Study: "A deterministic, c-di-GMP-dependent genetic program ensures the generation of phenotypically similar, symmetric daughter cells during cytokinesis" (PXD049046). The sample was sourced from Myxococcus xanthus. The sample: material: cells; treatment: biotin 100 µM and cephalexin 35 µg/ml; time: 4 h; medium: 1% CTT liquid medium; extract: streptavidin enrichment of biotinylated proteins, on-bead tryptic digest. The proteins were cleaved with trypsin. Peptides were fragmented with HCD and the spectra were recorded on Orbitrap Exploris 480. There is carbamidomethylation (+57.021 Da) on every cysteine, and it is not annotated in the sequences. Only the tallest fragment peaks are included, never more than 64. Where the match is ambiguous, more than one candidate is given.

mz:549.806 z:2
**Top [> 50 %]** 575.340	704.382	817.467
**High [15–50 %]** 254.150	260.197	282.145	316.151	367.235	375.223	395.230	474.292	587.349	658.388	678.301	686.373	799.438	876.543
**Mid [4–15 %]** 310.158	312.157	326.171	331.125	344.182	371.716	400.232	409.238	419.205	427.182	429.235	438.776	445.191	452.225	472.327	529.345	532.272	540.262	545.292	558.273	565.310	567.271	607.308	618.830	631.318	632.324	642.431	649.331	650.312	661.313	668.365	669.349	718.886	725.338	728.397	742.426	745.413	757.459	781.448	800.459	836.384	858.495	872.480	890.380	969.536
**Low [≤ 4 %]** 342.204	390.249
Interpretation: [Gln->pyro-Glu]-QAVLETVDLK
Chance of being right: 99%
Explained intensity: 58%
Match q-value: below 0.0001
Observed mass: 1097.597 Da
Peak annotations:
260.197 y2 +LK
375.223 y3 +D
474.292 y4 +V
575.340 y5 +T
704.382 y6 +E
817.467 y7 +L
409.238 y7++
282.145 b3 +[Gln->pyro-Glu]-QAV
395.230 b4 +L
686.373 y6-H2O
344.182 y6-NH3++
400.232 y7-H2O++
607.308 b6-H2O
254.150 a3
367.235 a4
316.151 internal TVD
342.204 internal VLE
429.235 internal TVDL
445.191 internal ETVD
Probably mixed in: MTWDNAALLSPETAK, 3+, precursor 549.94. Ions: y5 545.292, y6 632.324, y7 745.413, y8 858.495